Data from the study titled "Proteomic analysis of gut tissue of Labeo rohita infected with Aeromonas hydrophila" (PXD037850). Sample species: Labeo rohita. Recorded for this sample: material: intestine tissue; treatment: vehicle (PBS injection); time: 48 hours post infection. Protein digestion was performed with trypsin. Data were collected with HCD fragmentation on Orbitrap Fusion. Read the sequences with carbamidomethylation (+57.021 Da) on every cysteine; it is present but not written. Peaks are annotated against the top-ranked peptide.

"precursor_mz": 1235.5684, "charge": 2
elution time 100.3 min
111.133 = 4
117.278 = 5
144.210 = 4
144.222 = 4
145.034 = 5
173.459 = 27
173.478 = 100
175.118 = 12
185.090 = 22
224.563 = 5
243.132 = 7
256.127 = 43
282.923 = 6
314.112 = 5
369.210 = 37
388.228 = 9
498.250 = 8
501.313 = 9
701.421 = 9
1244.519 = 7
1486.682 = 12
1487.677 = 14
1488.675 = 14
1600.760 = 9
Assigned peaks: 175.12 = y1 | 388.23 = y3 | 501.31 = y4 | 701.42 = y6 | 1486.68 = y12 | 185.09 = b2 | 256.13 = b3 | 369.21 = b4 | 498.25 = b5 | 243.13 = LE internal | 1487.68 = y12 13C | 1488.68 = y12 13C2
Suggested sequence: (ac)-AAALEEDEIDNDDYYSLLNVR, probable
Monoisotopic mass: 2469.1183 Da
Mass error: +1.6 ppm
Intensity explained: 52%
Cleavages seen: 9 of 20
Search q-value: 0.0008